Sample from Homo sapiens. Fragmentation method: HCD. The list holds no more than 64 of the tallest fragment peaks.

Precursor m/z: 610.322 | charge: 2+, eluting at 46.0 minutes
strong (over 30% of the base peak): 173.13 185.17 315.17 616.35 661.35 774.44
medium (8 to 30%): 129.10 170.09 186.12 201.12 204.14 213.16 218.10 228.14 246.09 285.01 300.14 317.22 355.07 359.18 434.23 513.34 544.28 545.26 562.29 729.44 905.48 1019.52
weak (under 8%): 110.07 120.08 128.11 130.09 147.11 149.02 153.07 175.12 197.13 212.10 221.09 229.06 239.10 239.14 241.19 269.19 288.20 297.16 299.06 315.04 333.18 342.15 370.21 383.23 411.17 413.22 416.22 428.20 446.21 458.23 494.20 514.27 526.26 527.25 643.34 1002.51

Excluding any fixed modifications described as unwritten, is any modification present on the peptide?
No modifications to list.

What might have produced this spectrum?
SLNMLVQTEGK [99%]

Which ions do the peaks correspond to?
{"129.10": "y_1-H2O", "130.09": "y_1-NH3", "147.11": "y_1", "173.13": "a_2", "185.17": "internal LV-CO", "186.12": "y_2-H2O", "201.12": "b_2", "204.14": "y_2", "213.16": "internal LV", "218.10": "internal NM-CO", "228.14": "internal LN", "246.09": "internal NM", "297.16": "b_3-H2O", "315.17": "b_3", "333.18": "y_3", "359.18": "internal LNM", "416.22": "y_4-H2O", "428.20": "b_4-H2O", "434.23": "y_4", "446.21": "b_4", "544.28": "y_5-H2O", "545.26": "y_5-NH3", "562.29": "y_5", "643.34": "y_6-H2O", "661.35": "y_6", "774.44": "y_7", "905.48": "y_8", "1002.51": "y_9-NH3", "1019.52": "y_9"}